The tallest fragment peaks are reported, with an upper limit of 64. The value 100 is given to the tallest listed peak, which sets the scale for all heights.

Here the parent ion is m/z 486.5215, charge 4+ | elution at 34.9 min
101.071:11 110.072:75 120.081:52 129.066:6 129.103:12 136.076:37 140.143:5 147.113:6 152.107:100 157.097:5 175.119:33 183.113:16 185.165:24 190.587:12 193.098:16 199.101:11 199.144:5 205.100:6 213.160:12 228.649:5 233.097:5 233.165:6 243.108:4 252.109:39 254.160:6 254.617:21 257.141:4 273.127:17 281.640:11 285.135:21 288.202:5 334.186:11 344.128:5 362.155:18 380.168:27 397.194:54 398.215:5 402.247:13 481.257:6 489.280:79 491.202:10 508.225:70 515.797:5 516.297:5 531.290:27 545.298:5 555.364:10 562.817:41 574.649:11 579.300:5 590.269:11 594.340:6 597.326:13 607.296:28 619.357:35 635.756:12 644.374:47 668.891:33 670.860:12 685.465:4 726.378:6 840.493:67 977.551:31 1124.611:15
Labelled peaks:
175.119,y1 +R
288.202,y2 +L
402.247,y3 +N
531.290,y4 +E
644.374,y5 +L
840.493,y6 +K[+68.0262]
977.551,y7 +H
489.280,y7^2+
1124.611,y8 +F
562.817,y8^2+
619.357,y9^2+ +L
668.891,y10^2+ +V
252.109,b2 +HN
380.168,b3 +Q
190.587,b3^2+
508.225,b4 +Q
254.617,b4^2+
607.296,b5 +V
257.141,y4-H2O^2+
362.155,b3-H2O
491.202,b4-NH3
590.269,b5-NH3
579.300,a5
185.165,internal-VL-CO
199.144,internal-VV
213.160,internal-VL
243.108,internal-NQ
285.135,internal-FH
334.186,internal-HK[+68.0262]
481.257,internal-FHK[+68.0262]
594.340,internal-LFHK[+68.0262]
101.071,Q immonium
110.072,H immonium
120.081,F immonium
Likeliest peptide: HNQQVVLFHK[+68.0262]LENLR
Chance of being right: 99%
Other contenders: none
Modifications: crotonylation on K10
Calculated mass: 1942.0537 Da
Precursor mass error: +1.6 ppm
Share of listed intensity explained: 68%

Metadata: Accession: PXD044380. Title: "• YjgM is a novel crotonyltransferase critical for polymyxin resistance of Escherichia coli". The sample was taken from Escherichia coli. Proteins were subjected to digestion with trypsin. The fragmentation method was HCD, and the measurements were made on Q Exactive.